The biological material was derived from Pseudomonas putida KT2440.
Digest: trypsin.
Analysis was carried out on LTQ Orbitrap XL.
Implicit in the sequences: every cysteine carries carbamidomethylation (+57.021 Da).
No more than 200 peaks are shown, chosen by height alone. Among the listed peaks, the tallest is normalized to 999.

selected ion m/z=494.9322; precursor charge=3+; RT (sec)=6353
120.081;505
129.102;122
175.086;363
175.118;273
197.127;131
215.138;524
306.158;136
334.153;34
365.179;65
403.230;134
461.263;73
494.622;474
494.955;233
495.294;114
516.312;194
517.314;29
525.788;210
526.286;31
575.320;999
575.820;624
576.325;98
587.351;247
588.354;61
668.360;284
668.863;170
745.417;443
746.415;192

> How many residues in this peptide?
Residues: 11.

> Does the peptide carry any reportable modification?
No, none to report.

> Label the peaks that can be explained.
175.118: y1; 461.263: y7^2; 525.788: y8^2; 575.320: y9^2; 668.360: y10^2; 334.153: b2; 306.158: a2; 120.081: F immonium; 526.286: y8^2 isotope; 575.820: y9^2 isotope; 576.325: y9^2 2nd isotope; 668.863: y10^2 isotope

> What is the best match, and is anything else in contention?
FWVESEKRFVR (confidence 99%)

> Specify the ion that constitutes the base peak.
m/z 575.320 is labelled y9^2, which refers to the last 9 residues (VESEKRFVR), charge 2+.

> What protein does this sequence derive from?
Large ribosomal subunit protein bL28 (rpmB, Q88C99), residues 38 to 48.

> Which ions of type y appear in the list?
y1, y7, y8, y9 and y10.

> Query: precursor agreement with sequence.
The theoretical value, m/z 494.9333, yields a relative error of -2.1 ppm.